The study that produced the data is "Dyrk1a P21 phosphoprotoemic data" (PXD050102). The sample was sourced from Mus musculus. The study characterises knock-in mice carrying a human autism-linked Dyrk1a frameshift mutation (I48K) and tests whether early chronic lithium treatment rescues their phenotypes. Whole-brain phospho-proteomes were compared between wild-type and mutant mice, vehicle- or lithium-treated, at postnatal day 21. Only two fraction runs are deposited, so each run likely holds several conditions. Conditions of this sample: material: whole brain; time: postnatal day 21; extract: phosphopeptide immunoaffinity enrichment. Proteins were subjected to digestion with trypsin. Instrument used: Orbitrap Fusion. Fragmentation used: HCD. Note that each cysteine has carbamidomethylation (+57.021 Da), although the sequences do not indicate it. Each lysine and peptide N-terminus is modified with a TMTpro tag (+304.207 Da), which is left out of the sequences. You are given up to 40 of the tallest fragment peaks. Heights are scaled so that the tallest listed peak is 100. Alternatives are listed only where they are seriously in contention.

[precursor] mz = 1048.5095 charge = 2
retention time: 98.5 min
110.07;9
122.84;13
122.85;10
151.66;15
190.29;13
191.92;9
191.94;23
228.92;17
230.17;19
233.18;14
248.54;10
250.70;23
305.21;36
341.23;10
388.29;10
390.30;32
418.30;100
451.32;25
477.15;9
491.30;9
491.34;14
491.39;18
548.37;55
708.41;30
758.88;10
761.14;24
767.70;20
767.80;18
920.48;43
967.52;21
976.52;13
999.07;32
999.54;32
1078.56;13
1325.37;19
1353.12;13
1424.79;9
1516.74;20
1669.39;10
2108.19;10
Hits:
#1 LPEM(+15.99)AFS(+79.97)PDCPK	90%
Theoretical neutral mass: 2095.0016 Da; Precursor mass error: +1.3 ppm; From protein: Ubiquitin-like modifier-activating enzyme ATG7 (Atg7, Q9D906); Organism: Mus musculus; Precursor neutral mass: 2095.004 Da; Residues whose order the peaks leave open: P2-S7, P8-D9
Explained peaks: [(305.21, "intact tag"), (390.30, "a1"), (418.30, "b1"), (451.32, "y1"), (548.37, "y2"), (708.41, "y3"), (920.48, "y5"), (1078.56, "b7-H3PO4")]